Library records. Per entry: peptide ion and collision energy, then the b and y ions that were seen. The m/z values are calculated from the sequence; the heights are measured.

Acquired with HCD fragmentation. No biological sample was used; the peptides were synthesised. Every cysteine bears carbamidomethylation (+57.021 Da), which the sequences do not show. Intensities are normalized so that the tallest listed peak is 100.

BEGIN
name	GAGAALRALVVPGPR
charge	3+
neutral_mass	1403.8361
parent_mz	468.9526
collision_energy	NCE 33
129.0659 = 12 b(2);
175.1190 = 4 y(1);
186.0873 = 8 b(3);
213.6266 = 14 y(4)++;
257.1244 = 2 b(4);
263.1608 = 1 y(5)++;
272.1717 = 2 y(2);
299.1770 = 1 b(7)++;
328.1616 = 1 b(5);
329.1932 = 7 y(3);
334.6956 = 1 b(8)++;
391.2376 = 1 b(9)++;
426.2459 = 66 y(4);
441.2456 = 1 b(6);
482.8062 = 2 y(9)++;
525.3143 = 11 y(5);
539.3482 = 8 y(10)++;
574.8668 = 28 y(11)++;
597.3467 = 2 b(7);
610.3853 = 11 y(12)++;
624.3828 = 9 y(6);
638.8961 = 100 y(13)++;
668.3839 = 5 b(8);
674.4146 = 1 y(14)++;
737.4669 = 3 y(7);
781.4679 = 10 b(9);
808.5040 = 6 y(8);
880.5363 = 16 b(10);
979.6047 = 2 b(11)
END

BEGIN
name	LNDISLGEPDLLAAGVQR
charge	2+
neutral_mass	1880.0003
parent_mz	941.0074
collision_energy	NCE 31
175.1190 = 14 y(1);
228.1343 = 14 b(2);
343.1612 = 60 b(3);
459.2674 = 12 y(4);
601.3416 = 13 y(6);
714.4257 = 10 y(7);
827.5098 = 16 y(8);
1039.5895 = 100 y(10);
1168.6321 = 17 y(11);
1225.6536 = 83 y(12);
1338.7375 = 22 y(13);
1425.7697 = 45 y(14)
END

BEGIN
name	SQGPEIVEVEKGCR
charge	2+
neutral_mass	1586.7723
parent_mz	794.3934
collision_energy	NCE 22
216.0979 = 4 b(2);
392.1711 = 6 y(3);
520.2661 = 15 y(4);
612.2988 = 6 b(6);
649.3086 = 7 y(5);
658.3373 = 26 y(11)++;
686.8481 = 100 y(12)++;
711.3672 = 5 b(7);
748.3770 = 6 y(6);
840.4098 = 5 b(8);
877.4196 = 19 y(7);
939.4782 = 5 b(9);
976.4880 = 30 y(8);
1068.5208 = 5 b(10);
1196.6157 = 5 b(11)
END

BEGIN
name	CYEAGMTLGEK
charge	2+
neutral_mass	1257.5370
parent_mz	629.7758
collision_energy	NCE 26
147.1128 = 62 y(1);
324.1013 = 39 b(2);
333.1768 = 13 y(3);
453.1439 = 29 b(3);
524.1810 = 4 b(4);
547.3086 = 6 y(5);
678.3491 = 4 y(6);
735.3705 = 50 y(7);
806.4077 = 59 y(8);
935.4503 = 100 y(9);
1098.5135 = 14 y(10)
END

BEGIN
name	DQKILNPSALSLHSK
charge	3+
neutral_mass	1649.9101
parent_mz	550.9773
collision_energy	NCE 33
147.1128 = 39 y(1);
234.1448 = 19 y(2);
243.1396 = 7 b(4)++;
244.0928 = 29 b(2);
342.7056 = 11 y(6)++;
356.7030 = 9 b(6)++;
371.2037 = 37 y(3);
372.1878 = 12 b(3);
378.2242 = 4 y(7)++;
421.7402 = 3 y(8)++;
448.7455 = 10 b(8)++;
470.2665 = 41 y(9)++;
484.2878 = 17 y(4);
485.2718 = 29 b(4);
527.2880 = 18 y(10)++;
571.3198 = 77 y(5);
598.3559 = 26 b(5);
684.4039 = 55 y(6);
712.3988 = 50 b(6);
752.9095 = 4 b(14)++;
755.4410 = 100 y(7);
842.4730 = 40 y(8);
896.4836 = 4 b(8);
939.5258 = 38 y(9);
967.5208 = 7 b(9)
END